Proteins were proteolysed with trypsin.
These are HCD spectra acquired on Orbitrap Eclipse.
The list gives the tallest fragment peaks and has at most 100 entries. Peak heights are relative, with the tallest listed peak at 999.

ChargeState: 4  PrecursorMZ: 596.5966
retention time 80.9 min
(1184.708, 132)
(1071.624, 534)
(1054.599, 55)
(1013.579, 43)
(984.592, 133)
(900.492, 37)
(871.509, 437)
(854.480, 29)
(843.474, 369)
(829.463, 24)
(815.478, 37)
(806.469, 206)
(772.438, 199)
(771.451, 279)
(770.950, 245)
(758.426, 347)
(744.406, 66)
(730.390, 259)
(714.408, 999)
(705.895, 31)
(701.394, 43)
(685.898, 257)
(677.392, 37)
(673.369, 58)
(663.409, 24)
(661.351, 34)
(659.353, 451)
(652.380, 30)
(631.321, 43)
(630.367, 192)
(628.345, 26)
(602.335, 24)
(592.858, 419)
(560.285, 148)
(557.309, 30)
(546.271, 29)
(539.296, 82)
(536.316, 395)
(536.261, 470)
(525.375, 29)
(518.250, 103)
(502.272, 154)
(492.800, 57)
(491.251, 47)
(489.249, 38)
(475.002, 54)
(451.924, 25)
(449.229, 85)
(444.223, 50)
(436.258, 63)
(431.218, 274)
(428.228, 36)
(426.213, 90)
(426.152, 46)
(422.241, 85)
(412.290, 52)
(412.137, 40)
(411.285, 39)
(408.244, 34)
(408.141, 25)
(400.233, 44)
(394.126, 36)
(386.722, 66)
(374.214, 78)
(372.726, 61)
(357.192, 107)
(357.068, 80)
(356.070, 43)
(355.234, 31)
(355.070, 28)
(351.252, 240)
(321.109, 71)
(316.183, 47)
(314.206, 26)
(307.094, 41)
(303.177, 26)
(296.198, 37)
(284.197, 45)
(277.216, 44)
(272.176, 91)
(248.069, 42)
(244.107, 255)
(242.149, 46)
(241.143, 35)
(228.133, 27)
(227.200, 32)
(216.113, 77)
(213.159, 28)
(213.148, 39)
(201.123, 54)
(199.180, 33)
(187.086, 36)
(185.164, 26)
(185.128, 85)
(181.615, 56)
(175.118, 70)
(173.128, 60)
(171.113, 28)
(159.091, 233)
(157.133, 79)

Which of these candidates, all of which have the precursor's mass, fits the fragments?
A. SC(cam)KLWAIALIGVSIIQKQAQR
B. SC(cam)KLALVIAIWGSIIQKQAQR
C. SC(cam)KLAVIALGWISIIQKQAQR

Result: C, SC(cam)KLAVIALGWISIIQKQAQR. A count of matched b and y ions gives 14 for A, 20 for B and 27 for C.

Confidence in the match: 99%
Explained peaks:
  157.133 int(LA-CO)
  159.091 imm W
  171.113 int(AV)
  173.128 int(IS-CO)
  175.118 y1
  185.128 int(LA)
  185.164 int(VI-CO)
  201.123 int(IS)
  213.159 int(VI)
  216.113 int(GW-CO)
  242.149 int(IQ)
  244.107 int(GW)
  248.069 b2
  284.197 int(LAV)
  296.198 int(ISI-H2O)
  303.177 y2
  314.206 int(ISI)
  355.234 int(IIQ)
  357.192 int(LGW)
  374.214 y3
  386.722 b7++
  412.290 int(KLAV)
  422.241 b8++
  428.228 int(ALGW)
  436.258 y7++
  444.223 int(GWIS)
  489.249 b4
  492.800 y8++
  502.272 y4
  536.316 y9++
  560.285 b5
  592.858 y10++
  630.367 y5
  659.353 b6
  685.898 y11++
  705.895 y12-NH3++
  714.408 y12++
  758.426 y6
  770.950 y13++
  771.451 y13++ isotope
  772.438 b7
  806.469 y14++
  815.478 a8
  843.474 b8
  854.480 y7-NH3
  871.509 y7
  984.592 y8
  1013.579 b10
  1054.599 y9-NH3
  1071.624 y9
  1184.708 y10